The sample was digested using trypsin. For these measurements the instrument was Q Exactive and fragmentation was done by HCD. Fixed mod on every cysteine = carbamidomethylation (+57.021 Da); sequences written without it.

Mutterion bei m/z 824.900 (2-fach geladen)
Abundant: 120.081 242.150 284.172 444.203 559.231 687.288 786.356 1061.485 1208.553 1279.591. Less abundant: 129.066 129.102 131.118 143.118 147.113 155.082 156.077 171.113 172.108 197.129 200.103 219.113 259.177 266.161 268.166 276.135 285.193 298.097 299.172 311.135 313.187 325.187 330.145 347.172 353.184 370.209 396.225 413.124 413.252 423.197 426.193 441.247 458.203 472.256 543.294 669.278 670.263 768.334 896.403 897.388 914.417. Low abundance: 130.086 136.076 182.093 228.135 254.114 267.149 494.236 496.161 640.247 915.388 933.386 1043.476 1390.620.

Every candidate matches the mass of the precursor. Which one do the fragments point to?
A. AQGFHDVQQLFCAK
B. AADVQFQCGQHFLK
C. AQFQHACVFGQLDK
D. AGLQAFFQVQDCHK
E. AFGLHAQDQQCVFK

D: AGLQAFFQVQDCHK.

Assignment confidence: firm
Assignments: 120.08 Imm-F, 129.07 b2, 129.10 y1-H2O, 130.09 y1-NH3, 143.12 int(GL-CO), 147.11 y1, 171.11 int(GL), 172.11 int(QA-CO), 200.10 int(QA), 219.11 int(AF), 228.14 int(QV), 242.15 b3, 266.16 y2-H2O, 267.15 y2-NH3, 276.14 int(FQ), 284.17 y2, 298.10 int(CH), 299.17 int(GLQ), 313.19 int(LQA), 347.17 int(QAF), 353.18 b4-NH3, 370.21 b4, 413.12 int(DCH), 413.25 a5, 426.19 y3-H2O, 441.25 b5, 444.20 y3, 559.23 y4, 669.28 y5-H2O, 670.26 y5-NH3, 687.29 y5, 786.36 y6, 896.40 y7-H2O, 897.39 y7-NH3, 914.42 y7, 1043.48 y8-H2O, 1061.49 y8, 1208.55 y9, 1279.59 y10, 1390.62 y11-NH3